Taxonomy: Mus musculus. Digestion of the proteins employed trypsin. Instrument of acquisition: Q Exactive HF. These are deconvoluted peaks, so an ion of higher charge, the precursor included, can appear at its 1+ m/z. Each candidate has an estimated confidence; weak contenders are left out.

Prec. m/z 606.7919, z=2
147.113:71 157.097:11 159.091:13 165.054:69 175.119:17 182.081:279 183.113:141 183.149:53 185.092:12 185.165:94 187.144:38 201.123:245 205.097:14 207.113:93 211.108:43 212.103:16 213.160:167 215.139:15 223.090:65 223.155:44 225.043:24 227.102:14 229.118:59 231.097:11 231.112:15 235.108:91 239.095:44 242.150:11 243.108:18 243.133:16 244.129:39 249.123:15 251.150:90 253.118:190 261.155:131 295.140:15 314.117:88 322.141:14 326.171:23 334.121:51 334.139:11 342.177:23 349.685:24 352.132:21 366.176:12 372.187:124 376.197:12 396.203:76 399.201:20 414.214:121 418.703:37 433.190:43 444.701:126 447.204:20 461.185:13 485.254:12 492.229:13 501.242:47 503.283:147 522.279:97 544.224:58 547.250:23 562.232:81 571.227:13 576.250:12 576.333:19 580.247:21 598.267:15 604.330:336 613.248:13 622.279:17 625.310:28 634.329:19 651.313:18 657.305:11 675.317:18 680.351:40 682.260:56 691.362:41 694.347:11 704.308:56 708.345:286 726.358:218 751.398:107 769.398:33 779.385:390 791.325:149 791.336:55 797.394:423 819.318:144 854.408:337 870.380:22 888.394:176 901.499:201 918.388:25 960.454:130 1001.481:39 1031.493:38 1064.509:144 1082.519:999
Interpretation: HLYPNTAYAY 0.90
Mods: none
Formula: C58H77N13O16
Calculated mass: 1211.5611 Da
Mass error: +6.7 ppm
Share of listed intensity explained: 30%
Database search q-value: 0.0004
Protein match: DNA repair nuclease/redox regulator APEX1 (Apex1, P28352)
Residues: 254-263
Observed mass: 1211.569 Da
Specificity: one end was not made by the enzyme
Residues whose order the peaks leave open: H1-L2, P4-N5
Fragment assignments: 182.081 = y1; 223.155 = a2; 235.108 = y2-H2O; 251.150 = b2; 253.118 = y2; 396.203 = b3-H2O; 399.201 = b7^2; 414.214 = b3; 547.250 = int PNTAY; 625.310 = b5; 708.345 = b6-H2O; 726.358 = b6; 769.398 = a7; 779.385 = b7-H2O; 797.394 = b7; 960.454 = b8; 1031.493 = b9